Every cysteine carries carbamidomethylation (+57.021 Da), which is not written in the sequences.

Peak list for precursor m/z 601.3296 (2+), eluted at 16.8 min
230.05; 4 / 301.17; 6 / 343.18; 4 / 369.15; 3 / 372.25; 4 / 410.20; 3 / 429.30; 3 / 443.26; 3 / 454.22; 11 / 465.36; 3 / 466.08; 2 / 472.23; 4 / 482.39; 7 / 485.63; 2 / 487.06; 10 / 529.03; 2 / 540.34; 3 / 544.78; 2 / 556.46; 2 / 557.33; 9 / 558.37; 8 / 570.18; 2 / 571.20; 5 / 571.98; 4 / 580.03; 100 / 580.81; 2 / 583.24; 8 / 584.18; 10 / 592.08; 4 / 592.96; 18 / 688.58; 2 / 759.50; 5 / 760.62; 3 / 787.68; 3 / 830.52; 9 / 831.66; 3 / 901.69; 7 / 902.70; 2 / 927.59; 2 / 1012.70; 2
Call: NDAAAAEK(carb)IKK
Reliability: 0.75
Other contenders: NDAAAAEKIK(carb)K, 0.10
Too few site-determining ions to place the modification firmly.
Neutral mass: 1200.645 Da
Ion assignments (best match):
| m/z | ion |
|---|---|
| 759.50 | y_6 |
| 830.52 | y_7 |
| 901.69 | y_8 |
| 487.06 | y_9^2 |
| 230.05 | b_2 |
| 301.17 | b_3 |
| 372.25 | b_4 |
| 443.26 | b_5 |
| 927.59 | b_9 |
| 760.62 | y_6+i |
| 831.66 | y_7+i |
| 902.70 | y_8+i |

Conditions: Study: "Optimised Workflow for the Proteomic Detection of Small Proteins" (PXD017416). The sample was obtained from Bacillus subtilis subsp. subtilis str. 168. Recorded for this sample: strain: 168 trp+; material: cells; extract: Lys-C digest; method: LTQ Orbitrap Elite, CID. Fragment ions were generated by CID. Fragment tolerance: 0.5 m/z.